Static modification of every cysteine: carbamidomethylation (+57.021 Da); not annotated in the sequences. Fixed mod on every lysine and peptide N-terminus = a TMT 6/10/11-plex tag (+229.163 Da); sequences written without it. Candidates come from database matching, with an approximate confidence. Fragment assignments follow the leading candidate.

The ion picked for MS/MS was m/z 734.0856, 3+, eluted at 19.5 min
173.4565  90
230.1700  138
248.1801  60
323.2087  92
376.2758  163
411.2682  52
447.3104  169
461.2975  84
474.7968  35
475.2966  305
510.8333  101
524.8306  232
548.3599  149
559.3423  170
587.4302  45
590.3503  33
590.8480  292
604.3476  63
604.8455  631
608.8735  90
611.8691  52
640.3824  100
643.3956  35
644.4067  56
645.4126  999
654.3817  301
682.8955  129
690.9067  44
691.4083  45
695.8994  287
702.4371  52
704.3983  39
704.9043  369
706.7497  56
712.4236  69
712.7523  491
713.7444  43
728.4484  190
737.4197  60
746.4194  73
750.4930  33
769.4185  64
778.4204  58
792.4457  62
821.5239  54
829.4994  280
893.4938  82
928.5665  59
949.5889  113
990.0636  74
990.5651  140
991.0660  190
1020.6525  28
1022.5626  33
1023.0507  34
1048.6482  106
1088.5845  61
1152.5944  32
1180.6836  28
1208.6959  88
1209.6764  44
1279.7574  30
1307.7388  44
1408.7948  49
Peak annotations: 230.1700 = intact tag | 323.2087 = y4(2+) | 376.2758 = y1 | 411.2682 = b3(2+) | 447.3104 = y2 | 475.2966 = b4(2+) | 524.8306 = b5(2+) | 548.3599 = y3 | 587.4302 = b1 | 604.8455 = b6(2+) | 645.4126 = y4 | 654.3817 = b7(2+) | 695.8994 = b8-H2O(2+) | 704.9043 = b8(2+) | 712.7523 = precursor-CH4SO(3+) | 728.4484 = y5-CH4SO | 750.4930 = b2 | 769.4185 = b9-H2O(2+) | 778.4204 = b9(2+) | 792.4457 = y5 | 821.5239 = b3 | 829.4994 = y6-CH4SO | 893.4938 = y6 | 928.5665 = y7-CH4SO | 949.5889 = b4 | 1020.6525 = a5 | 1048.6482 = b5 | 1152.5944 = y8 | 1180.6836 = a6 | 1208.6959 = b6 | 1279.7574 = a7 | 1307.7388 = b7 | 1408.7948 = b8
Interpretation: KYAQVCVTM[Oxidation]PTAK (prob. 99%)
Modifications: oxidation on M9 | Calculated mass: 2199.2364 Da | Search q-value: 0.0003 | Order taken from the database: none

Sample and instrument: Sample from Arabidopsis thaliana. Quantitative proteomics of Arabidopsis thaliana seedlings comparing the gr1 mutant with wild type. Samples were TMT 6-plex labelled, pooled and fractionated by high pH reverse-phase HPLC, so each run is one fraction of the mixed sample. Sample conditions: material: seedling. Protease for the digest: trypsin. Mass spectrometer: Q Exactive. Fragmentation method: HCD.